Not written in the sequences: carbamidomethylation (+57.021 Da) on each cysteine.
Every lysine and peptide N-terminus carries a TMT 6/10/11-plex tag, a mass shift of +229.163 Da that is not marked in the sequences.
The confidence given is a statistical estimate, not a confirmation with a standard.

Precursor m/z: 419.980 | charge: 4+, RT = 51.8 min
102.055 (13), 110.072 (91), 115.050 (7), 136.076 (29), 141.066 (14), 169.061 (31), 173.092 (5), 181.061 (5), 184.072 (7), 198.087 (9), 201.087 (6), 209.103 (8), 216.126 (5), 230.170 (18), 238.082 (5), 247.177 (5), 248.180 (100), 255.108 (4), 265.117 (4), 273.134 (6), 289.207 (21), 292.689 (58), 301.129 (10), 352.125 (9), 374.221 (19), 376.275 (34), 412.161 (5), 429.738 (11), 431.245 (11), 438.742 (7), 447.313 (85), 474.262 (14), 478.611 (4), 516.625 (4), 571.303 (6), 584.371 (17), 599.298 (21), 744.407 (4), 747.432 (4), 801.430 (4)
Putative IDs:
#1 EGGGSLAEYHAK (almost certain)
PTMs: only the fixed ones | Chemical formula: C68[13C]8H119N17[15N]2O23 | Theoretical neutral mass: 1675.8935 Da | Cleavages seen: 6 of 11 | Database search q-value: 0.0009 | Species: Bos taurus | Measured neutral mass: 1675.891 Da | Order not fixed by the main ion series: E1-L6
Annotation:
102.055 13 Imm-E
110.072 91 Imm-H
115.050 7 internal GG
136.076 29 Imm-Y
141.066 14 unassigned
169.061 31 unassigned
173.092 5 internal AE-CO
181.061 5 unassigned
184.072 7 unassigned
198.087 9 unassigned
201.087 6 internal AE
209.103 8 internal HA
216.126 5 unassigned
230.170 18 intact tag
238.082 5 unassigned
247.177 5 unassigned
248.180 100 unassigned
255.108 4 unassigned
265.117 4 unassigned
273.134 6 internal YH-CO
289.207 21 unassigned
292.689 58 y3 2+
301.129 10 internal YH
352.125 9 unassigned
374.221 19 y4 2+
376.275 34 y1
412.161 5 unassigned
429.738 11 y5-H2O 2+
431.245 11 unassigned
438.742 7 y5 2+
447.313 85 y2
474.262 14 y6 2+
478.611 4 unassigned
516.625 4 unassigned
571.303 6 unassigned
584.371 17 y3
599.298 21 b5-H2O
744.407 4 unassigned
747.432 4 y4
801.430 4 b7

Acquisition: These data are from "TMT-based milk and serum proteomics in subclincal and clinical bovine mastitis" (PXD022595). Organism: Bos taurus. The sample: material: serum. The proteins had been digested by trypsin. Data acquired on Q Exactive.